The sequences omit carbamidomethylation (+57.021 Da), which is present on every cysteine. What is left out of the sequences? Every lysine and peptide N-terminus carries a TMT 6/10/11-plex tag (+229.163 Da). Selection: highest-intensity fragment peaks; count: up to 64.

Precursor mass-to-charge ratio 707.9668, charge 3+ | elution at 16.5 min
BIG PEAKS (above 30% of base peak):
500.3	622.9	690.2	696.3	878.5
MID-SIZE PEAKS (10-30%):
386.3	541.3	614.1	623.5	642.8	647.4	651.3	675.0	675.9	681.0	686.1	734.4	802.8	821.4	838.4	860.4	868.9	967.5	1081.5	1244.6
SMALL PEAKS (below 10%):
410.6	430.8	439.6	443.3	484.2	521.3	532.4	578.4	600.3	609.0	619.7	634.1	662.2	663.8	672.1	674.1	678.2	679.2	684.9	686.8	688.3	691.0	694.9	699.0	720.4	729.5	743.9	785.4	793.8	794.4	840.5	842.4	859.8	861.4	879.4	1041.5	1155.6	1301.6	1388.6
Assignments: 386.3 -> y3 | 443.3 -> y4 | 500.3 -> y5 | 647.4 -> y6 | 734.4 -> y7 | 821.4 -> y8 | 878.5 -> y9 | 1041.5 -> y10 | 521.3 -> y10^2 | 1155.6 -> y11 | 578.4 -> y11^2 | 838.4 -> b5 | 967.5 -> b6 | 484.2 -> b6^2 | 1081.5 -> b7 | 541.3 -> b7^2 | 1244.6 -> b8 | 622.9 -> b8^2 | 1301.6 -> b9 | 651.3 -> b9^2 | 1388.6 -> b10 | 694.9 -> b10^2 | 840.5 -> b13^2 | 868.9 -> b14^2 | 430.8 -> y9-H2O^2 | 614.1 -> b8-H2O^2 | 686.1 -> b10-H2O^2 | 729.5 -> b11-H2O^2 | 802.8 -> b12-H2O^2 | 879.4 -> y9 M+1
Sequence: MM(ox)DSQENYGSSM(ox)GGPNR - favoured; alternatively M(ox)MDSQENYGSSM(ox)GGPNR - outside chance
Protein's organism: Homo sapiens

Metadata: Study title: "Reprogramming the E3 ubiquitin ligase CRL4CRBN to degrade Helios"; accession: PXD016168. The sample is from Homo sapiens. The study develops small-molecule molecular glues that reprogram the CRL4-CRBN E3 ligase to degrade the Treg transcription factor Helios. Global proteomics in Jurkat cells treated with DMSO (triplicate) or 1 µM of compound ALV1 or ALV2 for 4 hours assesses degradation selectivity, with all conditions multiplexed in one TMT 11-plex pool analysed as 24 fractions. Sample details: run type: fraction series; strain: Jurkat; material: cells; health: T-cell acute lymphoblastic leukemia cell line; time: 4 hours; tmt channels: vehicle (DMSO) x3, ALV1 1 µM, ALV2 1 µM; fraction: 15. The proteins underwent trypsin digestion. Fragmentation by CID; spectra measured on Orbitrap Fusion Lumos. Fragments were measured at unit resolution, so match them within 0.5 m/z.